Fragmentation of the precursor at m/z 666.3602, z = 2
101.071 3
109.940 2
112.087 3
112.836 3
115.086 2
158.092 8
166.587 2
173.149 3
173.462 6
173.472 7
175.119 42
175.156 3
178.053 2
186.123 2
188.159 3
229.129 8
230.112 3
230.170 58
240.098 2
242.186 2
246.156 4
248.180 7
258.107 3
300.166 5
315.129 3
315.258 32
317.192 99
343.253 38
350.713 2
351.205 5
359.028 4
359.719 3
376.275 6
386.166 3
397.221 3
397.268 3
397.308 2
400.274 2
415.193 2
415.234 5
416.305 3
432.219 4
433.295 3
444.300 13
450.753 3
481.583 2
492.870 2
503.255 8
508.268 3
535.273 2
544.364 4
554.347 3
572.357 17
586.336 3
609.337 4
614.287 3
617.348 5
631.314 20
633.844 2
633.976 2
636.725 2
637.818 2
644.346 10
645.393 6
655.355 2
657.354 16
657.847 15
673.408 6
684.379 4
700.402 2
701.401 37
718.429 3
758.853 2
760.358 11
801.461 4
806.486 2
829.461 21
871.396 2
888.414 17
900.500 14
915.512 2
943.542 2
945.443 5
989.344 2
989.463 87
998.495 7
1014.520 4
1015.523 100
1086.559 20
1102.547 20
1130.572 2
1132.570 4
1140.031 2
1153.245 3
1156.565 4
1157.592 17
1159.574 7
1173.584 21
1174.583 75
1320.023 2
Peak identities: {"175.119": "y1 +R", "246.156": "y2 +A", "317.192": "y3 +A", "432.219": "y4 +D", "503.255": "y5 +A", "631.314": "y6 +Q", "760.358": "y7 +E", "888.414": "y8 +Q", "989.463": "y9 +T", "343.253": "b1 +[TMT6plex]-I", "444.300": "b2 +T", "572.357": "b3 +Q", "701.401": "b4 +E", "829.461": "b5 +Q", "900.500": "b6 +A", "1015.523": "b7 +D", "1086.559": "b8 +A", "1157.592": "b9 +A", "158.092": "y1-NH3", "229.129": "y2-NH3", "300.166": "y3-NH3", "415.193": "y4-NH3", "614.287": "y6-NH3", "871.396": "y8-NH3", "554.347": "b3-H2O", "684.379": "b4-NH3", "998.495": "b7-NH3", "315.258": "a1", "416.305": "a2", "544.364": "a3", "673.408": "a4", "801.461": "a5", "657.354": "p-H2O++", "657.847": "p-NH3++", "230.112": "int TQ", "240.098": "int QE-H2O", "258.107": "int QE", "315.129": "int QAD", "386.166": "int QEQ", "101.071": "imm Q", "112.087": "imm R-NH3", "230.170": "whole tag"}
Leading candidate: [TMT6plex]-ITQEQADAAR
Confidence: 99%
Lower-ranked matches: none found
Mods: a TMT 6/10/11-plex tag on the N-terminus
Monoisotopic mass: 1330.7044 Da
Share of listed intensity explained: 72%
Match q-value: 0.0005
Protein's organism: Chaetomium thermophilum
Order not fixed by the main ion series: none

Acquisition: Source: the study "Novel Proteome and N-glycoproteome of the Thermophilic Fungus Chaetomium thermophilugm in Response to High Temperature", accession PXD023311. Material from Thermochaetoides thermophila was analysed. Sample conditions: strain: CGMCC 3.17990; material: mycelium; medium: CCM medium; time: 3 days growth; temperature: 30, 50 and 55 °C mixed in one TMT set; fraction: 5. Proteolysis was carried out with trypsin. Mass spectrometer Q Exactive Plus, fragmentation HCD.